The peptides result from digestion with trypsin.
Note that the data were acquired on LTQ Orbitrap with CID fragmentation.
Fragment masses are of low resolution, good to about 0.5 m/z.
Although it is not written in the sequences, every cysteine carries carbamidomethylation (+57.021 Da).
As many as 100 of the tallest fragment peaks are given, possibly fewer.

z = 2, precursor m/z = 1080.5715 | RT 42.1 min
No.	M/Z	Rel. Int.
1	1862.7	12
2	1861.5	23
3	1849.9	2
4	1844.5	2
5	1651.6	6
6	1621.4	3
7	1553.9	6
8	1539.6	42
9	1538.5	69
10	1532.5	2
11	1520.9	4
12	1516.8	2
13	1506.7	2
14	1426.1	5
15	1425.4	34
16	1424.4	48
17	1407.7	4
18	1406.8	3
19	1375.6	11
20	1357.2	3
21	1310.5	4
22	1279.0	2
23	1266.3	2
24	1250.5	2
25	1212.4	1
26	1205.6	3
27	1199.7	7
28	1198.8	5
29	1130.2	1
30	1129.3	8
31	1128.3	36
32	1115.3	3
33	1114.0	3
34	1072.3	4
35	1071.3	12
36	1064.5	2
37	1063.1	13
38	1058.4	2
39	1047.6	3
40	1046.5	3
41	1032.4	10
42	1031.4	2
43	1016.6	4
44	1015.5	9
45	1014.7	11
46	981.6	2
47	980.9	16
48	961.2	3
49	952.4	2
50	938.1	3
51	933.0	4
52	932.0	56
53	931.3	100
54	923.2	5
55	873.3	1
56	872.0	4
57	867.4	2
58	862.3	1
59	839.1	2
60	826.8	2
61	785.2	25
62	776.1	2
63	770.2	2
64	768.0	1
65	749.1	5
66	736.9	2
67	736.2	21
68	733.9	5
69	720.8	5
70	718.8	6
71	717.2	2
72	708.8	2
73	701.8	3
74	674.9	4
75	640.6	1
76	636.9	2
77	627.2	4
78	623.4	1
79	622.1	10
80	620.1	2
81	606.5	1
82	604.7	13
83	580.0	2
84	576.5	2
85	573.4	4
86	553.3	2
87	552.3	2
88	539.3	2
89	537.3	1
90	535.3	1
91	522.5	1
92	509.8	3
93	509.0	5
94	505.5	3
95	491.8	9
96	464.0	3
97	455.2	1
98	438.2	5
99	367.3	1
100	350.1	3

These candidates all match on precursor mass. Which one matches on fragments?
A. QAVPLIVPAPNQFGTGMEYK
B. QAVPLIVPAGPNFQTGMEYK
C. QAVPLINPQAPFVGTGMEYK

The answer is C.

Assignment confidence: confident
Peak labels:
y17++	931.3
y14	1538.5
y13	1424.4
y14 M+1	1539.6
y10	1128.3
y13 M+1	1425.4
y7	785.2
y17	1861.5
b7	736.2
y18++	980.9
y17 M+1	1862.7
parent-H2O++	1071.3
b13	1375.6
b10	1032.4
b6	622.1
b5-NH3	491.8
y15	1651.6
b5	509.0
y5	627.2
y12-NH3	1310.5
b9	961.2